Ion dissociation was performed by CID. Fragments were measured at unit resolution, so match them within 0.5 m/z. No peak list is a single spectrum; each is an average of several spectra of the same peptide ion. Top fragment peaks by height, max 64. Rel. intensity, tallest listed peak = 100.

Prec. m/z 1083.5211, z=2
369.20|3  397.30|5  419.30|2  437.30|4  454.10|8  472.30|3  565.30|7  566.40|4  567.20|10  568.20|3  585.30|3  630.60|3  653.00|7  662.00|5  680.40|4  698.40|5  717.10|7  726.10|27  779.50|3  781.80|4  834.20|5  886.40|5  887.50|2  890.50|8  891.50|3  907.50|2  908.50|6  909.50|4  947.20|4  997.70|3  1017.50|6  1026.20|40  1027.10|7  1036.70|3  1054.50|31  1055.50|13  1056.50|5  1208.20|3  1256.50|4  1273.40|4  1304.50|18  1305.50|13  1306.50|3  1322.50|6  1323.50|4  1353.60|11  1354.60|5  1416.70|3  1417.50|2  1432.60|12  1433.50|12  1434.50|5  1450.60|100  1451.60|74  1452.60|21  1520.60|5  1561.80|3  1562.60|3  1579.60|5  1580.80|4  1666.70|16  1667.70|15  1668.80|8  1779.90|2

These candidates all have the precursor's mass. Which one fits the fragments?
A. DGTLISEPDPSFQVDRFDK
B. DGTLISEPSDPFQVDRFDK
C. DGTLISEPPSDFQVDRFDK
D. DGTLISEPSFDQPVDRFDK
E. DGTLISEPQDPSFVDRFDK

Candidate C. Matched b and y ion counts: 16 for A, 16 for B, 18 for C, 14 for D and 15 for E.

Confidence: almost certain
Ions assigned:
- y4, 565.30
- y5, 680.40
- y6, 779.50
- y7, 907.50
- y8, 1054.50
- y9++, 585.30
- y10, 1256.50
- y11, 1353.60
- y12, 1450.60
- y12++, 726.10
- y13, 1579.60
- y14, 1666.70
- y15, 1779.90
- y17++, 997.70
- y18++, 1026.20
- y12-H2O, 1432.60
- y13-H2O, 1561.80
- b4-H2O, 369.20
- b7-H2O, 698.40
- a5, 472.30
- y8 iso1, 1055.50
- y11 iso1, 1354.60
- y12 iso1, 1451.60
- y14 iso1, 1667.70